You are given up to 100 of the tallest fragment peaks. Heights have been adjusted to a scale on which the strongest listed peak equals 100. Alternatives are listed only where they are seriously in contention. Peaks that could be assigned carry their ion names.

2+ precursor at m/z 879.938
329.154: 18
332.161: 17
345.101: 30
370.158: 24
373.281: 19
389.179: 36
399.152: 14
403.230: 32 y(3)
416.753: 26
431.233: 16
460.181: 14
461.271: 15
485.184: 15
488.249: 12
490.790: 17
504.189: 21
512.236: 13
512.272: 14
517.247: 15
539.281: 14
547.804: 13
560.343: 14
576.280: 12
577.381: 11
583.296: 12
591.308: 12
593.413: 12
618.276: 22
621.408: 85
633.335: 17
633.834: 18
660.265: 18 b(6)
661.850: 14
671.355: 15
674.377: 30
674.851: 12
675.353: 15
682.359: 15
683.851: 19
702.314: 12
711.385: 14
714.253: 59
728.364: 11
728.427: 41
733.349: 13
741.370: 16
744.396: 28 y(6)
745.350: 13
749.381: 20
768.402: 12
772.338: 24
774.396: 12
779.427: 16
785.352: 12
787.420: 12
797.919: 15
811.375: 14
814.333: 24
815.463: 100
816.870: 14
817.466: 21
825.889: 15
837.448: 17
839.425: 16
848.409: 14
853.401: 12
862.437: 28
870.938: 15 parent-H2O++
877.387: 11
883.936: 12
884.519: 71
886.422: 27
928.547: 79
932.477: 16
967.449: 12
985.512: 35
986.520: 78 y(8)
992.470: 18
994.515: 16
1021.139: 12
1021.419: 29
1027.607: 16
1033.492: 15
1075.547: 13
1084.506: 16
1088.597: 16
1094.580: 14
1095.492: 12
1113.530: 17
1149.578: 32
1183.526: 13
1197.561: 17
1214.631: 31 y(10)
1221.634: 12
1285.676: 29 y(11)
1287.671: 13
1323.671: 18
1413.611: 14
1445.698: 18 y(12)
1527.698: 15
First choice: AELC[+57.0215]ADLELNQVIDR
Est. probability: 90%
Modified residues: carbamidomethylation on C4
Molecular formula: C73H123N21O27S
Theoretical neutral mass: 1757.8618 Da
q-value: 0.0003
Protein: ABC transporter E family member 2 (ABCE2, Q8LPJ4)
Species: Arabidopsis thaliana
Measured neutral mass: 1757.861 Da
Residues the ladder does not order: A1-L3, E8-L9, N10-V12, I13-R15

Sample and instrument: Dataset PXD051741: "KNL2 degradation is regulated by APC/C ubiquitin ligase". Sample species: Arabidopsis thaliana. Recorded for this sample: extract: IgG bead affinity purification, in-gel tryptic digest. Proteolytic enzyme: trypsin. The peptides were measured on maXis.